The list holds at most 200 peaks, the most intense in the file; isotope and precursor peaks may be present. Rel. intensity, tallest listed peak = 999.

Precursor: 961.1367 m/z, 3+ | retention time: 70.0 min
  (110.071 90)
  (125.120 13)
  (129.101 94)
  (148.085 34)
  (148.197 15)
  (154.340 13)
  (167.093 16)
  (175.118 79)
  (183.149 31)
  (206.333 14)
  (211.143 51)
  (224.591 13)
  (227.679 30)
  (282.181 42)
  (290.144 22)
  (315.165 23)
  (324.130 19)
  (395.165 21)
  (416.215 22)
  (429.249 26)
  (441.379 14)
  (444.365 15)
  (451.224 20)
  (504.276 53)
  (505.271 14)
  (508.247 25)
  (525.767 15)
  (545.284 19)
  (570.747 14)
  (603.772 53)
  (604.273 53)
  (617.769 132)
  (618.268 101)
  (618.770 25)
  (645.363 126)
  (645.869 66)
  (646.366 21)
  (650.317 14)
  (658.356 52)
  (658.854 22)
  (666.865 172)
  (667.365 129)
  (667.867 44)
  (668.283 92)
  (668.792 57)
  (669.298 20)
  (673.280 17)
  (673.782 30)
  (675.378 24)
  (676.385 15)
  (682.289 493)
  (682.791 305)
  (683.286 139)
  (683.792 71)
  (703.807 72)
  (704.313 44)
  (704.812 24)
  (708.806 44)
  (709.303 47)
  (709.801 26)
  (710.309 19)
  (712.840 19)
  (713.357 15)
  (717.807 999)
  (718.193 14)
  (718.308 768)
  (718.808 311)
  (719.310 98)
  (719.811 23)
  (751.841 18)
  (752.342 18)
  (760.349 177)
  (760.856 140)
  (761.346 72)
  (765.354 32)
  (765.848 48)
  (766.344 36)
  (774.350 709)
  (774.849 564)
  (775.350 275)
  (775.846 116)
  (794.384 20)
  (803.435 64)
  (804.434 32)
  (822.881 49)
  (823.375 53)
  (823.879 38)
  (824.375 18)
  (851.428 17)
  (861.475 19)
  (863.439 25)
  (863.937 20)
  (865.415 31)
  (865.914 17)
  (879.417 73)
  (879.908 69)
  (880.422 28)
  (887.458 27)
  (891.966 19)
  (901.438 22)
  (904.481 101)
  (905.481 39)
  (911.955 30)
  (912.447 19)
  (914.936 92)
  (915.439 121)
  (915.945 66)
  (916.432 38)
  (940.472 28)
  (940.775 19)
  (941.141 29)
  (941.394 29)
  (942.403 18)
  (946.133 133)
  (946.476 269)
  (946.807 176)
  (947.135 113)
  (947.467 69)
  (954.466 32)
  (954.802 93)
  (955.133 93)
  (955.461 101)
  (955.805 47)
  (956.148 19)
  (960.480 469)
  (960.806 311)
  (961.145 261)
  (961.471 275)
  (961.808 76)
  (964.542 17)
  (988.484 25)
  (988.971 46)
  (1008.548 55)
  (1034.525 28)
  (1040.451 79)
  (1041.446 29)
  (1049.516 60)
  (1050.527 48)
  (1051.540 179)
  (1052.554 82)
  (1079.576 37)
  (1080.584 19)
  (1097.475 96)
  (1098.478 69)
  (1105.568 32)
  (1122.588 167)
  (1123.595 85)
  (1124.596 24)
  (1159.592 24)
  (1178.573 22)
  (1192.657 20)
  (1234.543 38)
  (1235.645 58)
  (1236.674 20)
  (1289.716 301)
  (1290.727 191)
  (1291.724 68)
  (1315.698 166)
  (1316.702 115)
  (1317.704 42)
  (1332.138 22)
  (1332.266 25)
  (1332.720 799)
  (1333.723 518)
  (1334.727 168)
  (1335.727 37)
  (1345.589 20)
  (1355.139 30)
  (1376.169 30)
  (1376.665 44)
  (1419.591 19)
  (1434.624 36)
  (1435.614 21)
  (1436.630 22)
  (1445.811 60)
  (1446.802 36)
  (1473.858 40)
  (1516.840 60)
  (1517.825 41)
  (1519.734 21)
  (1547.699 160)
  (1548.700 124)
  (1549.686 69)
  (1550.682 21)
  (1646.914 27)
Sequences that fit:
1. KGDTFSC[Carbamidomethyl]M[Oxidation]VGHEALPLAFTQK[Carbamyl]TIDR (90%)
Modified residues: carbamidomethylation on C7, oxidation on M8 and carbamylation on K21; Theoretical neutral mass: 2880.3898 Da; Matched intensity: 22%; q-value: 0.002
Interpreted peaks: 1332.720 [y(11)], 1333.723 [y(11) iso1], 1051.540 [y(8)], 666.865 [y(11)++], 1334.727 [y(11) iso2], 1122.588 [y(9)], 1315.698 [y(11)-NH3], 667.365 [y(11)++ iso1], 1316.702 [y(11)-NH3 iso1], 904.481 [y(7)], 110.071 [imm H], 1123.595 [y(9) iso1], 175.118 [y(1)], 803.435 [y(6)], 1516.840 [y(13)], 1445.811 [y(12)], 504.276 [y(4)], 658.356 [y(5)-NH3], 667.867 [y(11)++ iso2], 282.181 [internal ALP], 1317.704 [y(11)-NH3 iso2], 905.481 [y(7) iso1], 1335.727 [y(11) iso3], 804.434 [y(6) iso1], 1105.568 [y(9)-NH3], 1034.525 [y(8)-NH3], 887.458 [y(7)-NH3], 429.249 [internal PLAF], 675.378 [y(5)], 1124.596 [y(9) iso2], 290.144 [y(2)], 395.165 [internal GHEA], 324.130 [internal GHE], 676.385 [y(5) iso1]

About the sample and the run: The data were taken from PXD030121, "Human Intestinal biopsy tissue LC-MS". Sampled organism(s): Homo sapiens. Sample details: material: colon biopsy tissue; clinical group: severe ulcerative colitis; treatment: none (no infliximab history). Enzyme used for proteolysis: trypsin. Mass spectrometer Orbitrap Exploris 480, fragmentation HCD.